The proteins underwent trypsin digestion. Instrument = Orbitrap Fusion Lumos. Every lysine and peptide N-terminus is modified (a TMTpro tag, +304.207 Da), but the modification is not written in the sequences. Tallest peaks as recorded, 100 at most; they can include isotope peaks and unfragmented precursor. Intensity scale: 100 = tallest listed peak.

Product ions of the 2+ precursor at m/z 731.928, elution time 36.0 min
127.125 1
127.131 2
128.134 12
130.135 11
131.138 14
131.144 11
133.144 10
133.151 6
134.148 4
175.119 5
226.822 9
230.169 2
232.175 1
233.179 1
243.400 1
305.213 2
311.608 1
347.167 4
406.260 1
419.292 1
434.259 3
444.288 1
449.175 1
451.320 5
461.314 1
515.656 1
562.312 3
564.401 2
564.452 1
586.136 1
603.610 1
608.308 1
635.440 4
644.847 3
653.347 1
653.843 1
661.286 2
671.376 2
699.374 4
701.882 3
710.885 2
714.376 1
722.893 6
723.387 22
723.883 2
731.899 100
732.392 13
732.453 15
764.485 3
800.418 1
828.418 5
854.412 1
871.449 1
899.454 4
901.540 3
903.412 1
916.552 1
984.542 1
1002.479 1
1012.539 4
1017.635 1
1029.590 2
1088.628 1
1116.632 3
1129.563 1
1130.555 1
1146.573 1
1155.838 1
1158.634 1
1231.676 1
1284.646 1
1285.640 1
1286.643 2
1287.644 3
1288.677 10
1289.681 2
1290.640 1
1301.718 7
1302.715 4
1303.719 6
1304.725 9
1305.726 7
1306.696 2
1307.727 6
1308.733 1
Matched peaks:
y1+: 451.32
y2+: 564.40
y3+: 635.44
y4+: 764.49
y5+: 901.54
y6+: 1029.59
b1+: 434.26
b2+: 562.31
b3+: 699.37
b4+: 828.42
b5+: 899.45
b6+: 1012.54
a1+: 406.26
a3+: 671.38
a4+: 800.42
a6+: 984.54
tag ion: 305.21
reporter ion: 127.13
reporter ion: 127.13
reporter ion: 128.13
reporter ion: 130.14
reporter ion: 131.14
reporter ion: 131.14
reporter ion: 133.14
reporter ion: 133.15
reporter ion: 134.15
Candidates, best first:
1. EQHEALK, 0.99
PTMs: only the fixed ones; Chemical formula: C52[13C]14H109N13[15N]4O19; Explained intensity: 30%; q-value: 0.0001; Precursor neutral mass: 1461.841 Da; Order not fixed by the main ion series: none